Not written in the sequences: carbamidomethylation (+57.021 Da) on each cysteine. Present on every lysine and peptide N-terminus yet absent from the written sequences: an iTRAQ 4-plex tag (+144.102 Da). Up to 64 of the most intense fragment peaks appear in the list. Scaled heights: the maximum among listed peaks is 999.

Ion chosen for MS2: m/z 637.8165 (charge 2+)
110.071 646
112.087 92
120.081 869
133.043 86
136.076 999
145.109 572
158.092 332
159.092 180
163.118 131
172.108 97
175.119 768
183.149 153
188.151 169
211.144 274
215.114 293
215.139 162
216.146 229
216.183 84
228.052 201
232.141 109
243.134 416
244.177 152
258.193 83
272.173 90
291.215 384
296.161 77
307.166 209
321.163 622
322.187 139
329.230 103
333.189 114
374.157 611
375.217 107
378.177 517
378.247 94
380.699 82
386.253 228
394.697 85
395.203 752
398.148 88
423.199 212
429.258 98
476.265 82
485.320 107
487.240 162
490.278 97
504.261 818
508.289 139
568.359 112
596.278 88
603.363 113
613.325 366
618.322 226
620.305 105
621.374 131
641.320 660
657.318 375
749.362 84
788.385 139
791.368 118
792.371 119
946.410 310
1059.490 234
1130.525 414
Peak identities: 175.119: y1 +R, 232.141: y2 +G, 657.318: y5 +MFF, 946.410: y8 +SSD, 1059.490: y9 +I, 216.146: b1 +A, 329.230: b2 +I, 618.322: b5 +SSD, 749.362: b6 +M, 158.092: y1-NH3, 215.114: y2-NH3, 188.151: a1, 112.087: immonium R-NH3, 120.081: immonium F, 145.109: intact tag
Interpretation: AISSDMFFGR
Confidence in the match: confident, 99%
Modified residues: only the fixed ones
Formula: C54[13C]3H87N14[15N]O16S
Matched intensity: 29%
Bonds covered: 6 of 9
Residues the ladder does not order: S3-D5

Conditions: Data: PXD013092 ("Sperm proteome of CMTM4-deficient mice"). The sample under study is from Mus musculus. Experimental condition: material: sperm; itraq mix: Cmtm4 knockout and wild type. The enzyme used for digestion was trypsin. The data come from Q Exactive.